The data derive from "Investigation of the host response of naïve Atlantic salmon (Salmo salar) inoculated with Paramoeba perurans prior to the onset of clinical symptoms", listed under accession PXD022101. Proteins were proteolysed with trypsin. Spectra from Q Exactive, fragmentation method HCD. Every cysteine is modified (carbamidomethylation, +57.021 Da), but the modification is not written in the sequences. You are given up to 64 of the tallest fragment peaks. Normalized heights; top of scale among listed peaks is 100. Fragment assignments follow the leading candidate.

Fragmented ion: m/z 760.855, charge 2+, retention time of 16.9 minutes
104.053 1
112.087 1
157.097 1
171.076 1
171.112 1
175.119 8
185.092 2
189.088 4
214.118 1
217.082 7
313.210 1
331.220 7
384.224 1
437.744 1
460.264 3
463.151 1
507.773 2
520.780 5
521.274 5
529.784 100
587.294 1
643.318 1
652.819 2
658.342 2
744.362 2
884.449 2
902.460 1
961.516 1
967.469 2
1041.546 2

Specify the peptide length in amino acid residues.
Its length is 13 residues.

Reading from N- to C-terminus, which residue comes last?
Residue: arginine (R).

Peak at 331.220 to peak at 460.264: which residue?
The interval measures 129.044 and matches glutamate (E), residue mass 129.043.

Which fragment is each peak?
104.053 [M immonium], 112.087 [R-NH3 immonium], 157.097 [internal PS-CO], 175.119 [y1], 185.092 [internal PS], 189.088 [a2], 217.082 [b2], 313.210 [y2-H2O], 331.220 [y2], 437.744 [y7²⁺], 460.264 [y3], 463.151 [b4], 520.780 [y9-H2O²⁺], 521.274 [y9-NH3²⁺], 529.784 [y9²⁺], 587.294 [y10²⁺], 643.318 [y5-NH3], 652.819 [y11²⁺], 744.362 [y6-NH3], 961.516 [y8]

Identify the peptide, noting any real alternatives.
SEMDPSITAEERR
Certainty: 0.99

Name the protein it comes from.
Complement C5 isoform X1 (c5, A0A1S3PRG9), residues 1552 to 1564.

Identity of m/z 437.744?
The peak at m/z 437.744 is the ion y7²⁺, which here means the last 7 residues (ITAEERR), charge 2+.